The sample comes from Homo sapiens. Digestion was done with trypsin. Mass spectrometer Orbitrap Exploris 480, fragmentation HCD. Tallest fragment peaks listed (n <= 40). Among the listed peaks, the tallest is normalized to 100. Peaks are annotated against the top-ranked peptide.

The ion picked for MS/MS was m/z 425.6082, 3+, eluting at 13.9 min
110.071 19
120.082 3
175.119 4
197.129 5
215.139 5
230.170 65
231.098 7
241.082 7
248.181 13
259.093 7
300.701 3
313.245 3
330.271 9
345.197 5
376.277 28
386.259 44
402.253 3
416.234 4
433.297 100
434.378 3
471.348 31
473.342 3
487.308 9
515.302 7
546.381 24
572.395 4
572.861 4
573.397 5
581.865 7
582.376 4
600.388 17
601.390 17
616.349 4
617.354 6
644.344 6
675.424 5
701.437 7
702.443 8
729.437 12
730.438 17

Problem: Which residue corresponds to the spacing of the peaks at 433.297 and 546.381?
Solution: The observed gap, 113.084, agrees with the residue mass of leucine or isoleucine (L/I), 113.084.

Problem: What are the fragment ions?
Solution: 433.297 is y2, 230.170 is intact tag, 471.348 is b2, 376.277 is y1, 546.381 is y3, 600.388 is b3, 729.437 is b4, 487.308 is int(K(+229.16)E), 241.082 is int(EE-H2O), 701.437 is a4, 231.098 is int(EE-CO), 259.093 is int(EE), 675.424 is y4, 572.861 is y6-NH3++, 616.349 is int(K(+229.16)EE), 582.376 is b3-H2O, 572.395 is a3, 300.701 is b3++

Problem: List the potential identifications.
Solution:
* LK(+229.16)EEIGK(+229.16) | 0.98